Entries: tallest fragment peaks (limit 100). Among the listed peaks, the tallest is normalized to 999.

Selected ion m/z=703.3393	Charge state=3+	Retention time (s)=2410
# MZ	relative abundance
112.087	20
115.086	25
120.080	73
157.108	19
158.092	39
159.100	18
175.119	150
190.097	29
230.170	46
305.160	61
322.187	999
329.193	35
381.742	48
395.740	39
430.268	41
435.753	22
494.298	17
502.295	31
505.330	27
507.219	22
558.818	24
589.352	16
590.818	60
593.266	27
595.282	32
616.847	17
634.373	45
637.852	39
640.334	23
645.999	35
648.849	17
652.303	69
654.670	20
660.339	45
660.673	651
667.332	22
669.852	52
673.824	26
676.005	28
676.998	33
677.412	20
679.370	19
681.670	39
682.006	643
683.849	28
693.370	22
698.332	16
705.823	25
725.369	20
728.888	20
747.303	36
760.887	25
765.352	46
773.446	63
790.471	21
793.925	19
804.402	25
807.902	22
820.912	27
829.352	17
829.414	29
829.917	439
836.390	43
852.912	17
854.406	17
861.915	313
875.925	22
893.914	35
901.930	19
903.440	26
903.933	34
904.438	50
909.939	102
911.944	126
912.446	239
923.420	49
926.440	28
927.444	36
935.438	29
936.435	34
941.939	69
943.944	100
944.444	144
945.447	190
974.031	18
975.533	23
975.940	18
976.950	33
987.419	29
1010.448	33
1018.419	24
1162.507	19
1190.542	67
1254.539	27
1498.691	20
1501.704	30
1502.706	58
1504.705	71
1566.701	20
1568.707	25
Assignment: (tmtpro)-SLERPM(ox)SSASM(ox)ASDFR
Match confidence: 99%
Modified residues: a TMTpro tag on the N-terminus, oxidation on M6 and oxidation on M11
Monoisotopic mass: 2106.9999 Da
Precursor error: -1.8 ppm
Cleavages seen: 9 of 15
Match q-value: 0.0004
Protein match: Sorbin and SH3 domain-containing protein 2 (SORBS2, O94875)
Position in protein: 239-254
Protein's organism: Homo sapiens
Precursor neutral mass: 2106.996 Da
Order not shown by the fragments: S1-L2, P5-S7, S8-A9, A12-D14
Identified fragments:
175.119 → y1
322.187 → y2
595.282 → y5
829.352 → y7
987.419 → y9
505.330 → b2
634.373 → b3
790.471 → b4
395.740 → b4++
640.334 → b9++
683.849 → b10++
893.914 → b14++
157.108 → y1-H2O
158.092 → y1-NH3
305.160 → y2-NH3
507.219 → y4-NH3
765.352 → y7-CH4SO
836.390 → y8-CH4SO
923.420 → y9-CH4SO
1010.448 → y10-CH4SO
1254.539 → y12-CH4SO
773.446 → b4-NH3
435.753 → b5-NH3++
682.006 → precursor-CH4SO+++
112.087 → imm. R-NH3
120.080 → imm. F

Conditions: Sample: Homo sapiens. The sample was digested using trypsin. Spectra from Orbitrap Exploris 480, fragmentation method HCD.